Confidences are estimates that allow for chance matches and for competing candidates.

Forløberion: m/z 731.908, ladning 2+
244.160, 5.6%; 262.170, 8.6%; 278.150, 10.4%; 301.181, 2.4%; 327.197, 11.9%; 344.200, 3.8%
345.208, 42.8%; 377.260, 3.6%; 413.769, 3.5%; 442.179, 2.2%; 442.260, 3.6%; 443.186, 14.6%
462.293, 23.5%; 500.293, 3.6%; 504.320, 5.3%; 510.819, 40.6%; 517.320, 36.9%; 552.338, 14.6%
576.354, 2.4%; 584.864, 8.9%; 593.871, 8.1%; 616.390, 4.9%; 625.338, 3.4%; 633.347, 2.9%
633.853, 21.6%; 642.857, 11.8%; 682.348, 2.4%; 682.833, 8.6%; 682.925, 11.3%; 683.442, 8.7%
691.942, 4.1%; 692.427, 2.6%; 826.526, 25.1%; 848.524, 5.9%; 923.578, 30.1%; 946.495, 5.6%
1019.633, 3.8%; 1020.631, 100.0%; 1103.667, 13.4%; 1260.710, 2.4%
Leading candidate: K[+4.0251]ET[+79.9663]PPPLVPPAAR[+6.0201]
Chance of being right: 0.99
Calculated mass: 1461.7990 Da
Explained intensity: 76%
Neutral mass: 1461.801 Da
Residues whose order the peaks leave open: K1-E2, P6-L7, P9-R13
Interpreted peaks:
m/z 517.320: y5
m/z 616.390: y6
m/z 826.526: y8
m/z 413.769: y8 2+
m/z 923.578: y9
m/z 462.293: y9 2+
m/z 1020.631: y10
m/z 510.819: y10 2+
m/z 262.170: b2
m/z 443.186: b3
m/z 946.495: b8
m/z 500.293: y5-NH3
m/z 1103.667: y11-H3PO4
m/z 552.338: y11-H3PO4 2+
m/z 244.160: b2-H2O
m/z 345.208: b3-H3PO4
m/z 442.260: b4-H3PO4
m/z 848.524: b8-H3PO4
m/z 682.925: precursor-H3PO4 2+
m/z 504.320: int PPPLV

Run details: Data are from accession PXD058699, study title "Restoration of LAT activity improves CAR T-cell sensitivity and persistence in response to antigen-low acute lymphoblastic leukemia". Organism: Homo sapiens. Experimental condition: strain: Jurkat (CD22BBz CAR clone) co-incubated with NALM6; material: cells; time: 15 min co-incubation; extract: phosphopeptides (TiO2 and Fe-NTA enrichment); fraction: high pH fraction 11. The digesting enzyme was trypsin. Note that the data were acquired on Q Exactive HF-X with HCD fragmentation.